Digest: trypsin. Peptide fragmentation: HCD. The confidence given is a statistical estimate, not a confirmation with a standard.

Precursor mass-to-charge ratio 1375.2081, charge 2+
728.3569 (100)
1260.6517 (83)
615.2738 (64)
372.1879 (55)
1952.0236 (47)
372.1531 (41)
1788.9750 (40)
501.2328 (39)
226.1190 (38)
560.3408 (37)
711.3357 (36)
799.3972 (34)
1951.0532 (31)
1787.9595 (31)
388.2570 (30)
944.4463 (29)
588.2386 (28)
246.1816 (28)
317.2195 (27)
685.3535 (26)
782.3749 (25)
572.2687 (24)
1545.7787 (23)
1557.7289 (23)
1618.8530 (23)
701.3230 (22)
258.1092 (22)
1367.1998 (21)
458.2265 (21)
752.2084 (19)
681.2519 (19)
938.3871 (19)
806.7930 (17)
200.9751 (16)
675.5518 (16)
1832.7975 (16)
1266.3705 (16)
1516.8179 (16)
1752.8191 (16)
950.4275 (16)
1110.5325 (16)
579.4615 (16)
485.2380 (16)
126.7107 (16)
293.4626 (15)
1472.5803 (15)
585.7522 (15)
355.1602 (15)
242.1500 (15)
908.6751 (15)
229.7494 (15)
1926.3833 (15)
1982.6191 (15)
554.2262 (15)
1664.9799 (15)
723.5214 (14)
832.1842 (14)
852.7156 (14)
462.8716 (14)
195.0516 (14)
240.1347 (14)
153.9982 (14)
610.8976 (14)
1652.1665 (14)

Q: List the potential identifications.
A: [+43.0058]-SLQENIAYGLTQKPTMEEITAAAVK, near certain, 99%

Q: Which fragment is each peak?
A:
b2-H2O	226.1190
int LQ	242.1500
y2	246.1816
int QE	258.1092
y3	317.2195
b3-NH3	355.1602
int QEN	372.1531
b3	372.1879
y4	388.2570
int LQEN	485.2380
b4	501.2328
y6	560.3408
int PTMEE	588.2386
b5	615.2738
int PTMEEI	701.3230
b6-NH3	711.3357
b6	728.3569
b7-NH3	782.3749
b7	799.3972
b8-H2O	944.4463
y12	1260.6517
y14	1516.8179
y17	1787.9595
y17 isotope	1788.9750